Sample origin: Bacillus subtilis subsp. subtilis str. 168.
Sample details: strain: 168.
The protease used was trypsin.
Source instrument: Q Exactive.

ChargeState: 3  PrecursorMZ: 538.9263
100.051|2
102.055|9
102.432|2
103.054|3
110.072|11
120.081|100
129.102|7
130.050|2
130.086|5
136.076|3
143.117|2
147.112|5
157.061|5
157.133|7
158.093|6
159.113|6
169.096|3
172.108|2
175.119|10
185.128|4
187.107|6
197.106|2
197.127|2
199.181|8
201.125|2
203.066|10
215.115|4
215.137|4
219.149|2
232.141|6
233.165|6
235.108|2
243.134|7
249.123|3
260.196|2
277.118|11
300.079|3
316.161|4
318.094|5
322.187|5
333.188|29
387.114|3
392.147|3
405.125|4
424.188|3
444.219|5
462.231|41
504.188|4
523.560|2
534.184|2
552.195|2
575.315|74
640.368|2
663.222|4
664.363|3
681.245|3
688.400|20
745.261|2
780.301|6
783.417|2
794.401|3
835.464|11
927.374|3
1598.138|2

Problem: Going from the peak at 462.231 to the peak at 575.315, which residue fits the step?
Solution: Observed 113.084, residue mass 113.084, matched to leucine or isoleucine (L/I).

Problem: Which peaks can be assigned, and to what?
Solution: immonium E at 102.055 | immonium F at 120.081 | y1-NH3+ at 158.093 | a2+ at 159.113 | b2-H2O+ at 169.096 | y1+ at 175.119 | b2+ at 187.107 | internal SD at 203.066 | y2-NH3+ at 215.115 | internal LE-CO at 215.137 | y2+ at 232.141 | internal LE at 243.134 | internal FE-CO at 249.123 | internal FE at 277.118 | y3-NH3+ at 316.161 | internal DSD at 318.094 | y3+ at 333.188 | internal DFE at 392.147 | internal SDSD at 405.125 | internal FEF at 424.188 | y4-H2O+ at 444.219 | y4+ at 462.231 | y5+ at 575.315 | y6+ at 688.400 | b7+ at 780.301 | y7+ at 835.464 | b8+ at 927.374

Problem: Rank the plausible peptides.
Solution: {"VSDSDFEFILETGR": 0.99}

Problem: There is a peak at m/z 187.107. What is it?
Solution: m/z 187.107 is due to b2+, that is, the first 2 residues (VS), charge 1+.

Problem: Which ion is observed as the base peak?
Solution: At m/z 120.081 the ion is immonium F, which denotes the immonium ion of phenylalanine.

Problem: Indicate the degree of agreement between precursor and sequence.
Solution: Referenced to the computed m/z of 538.9264, the error is -0.2 ppm.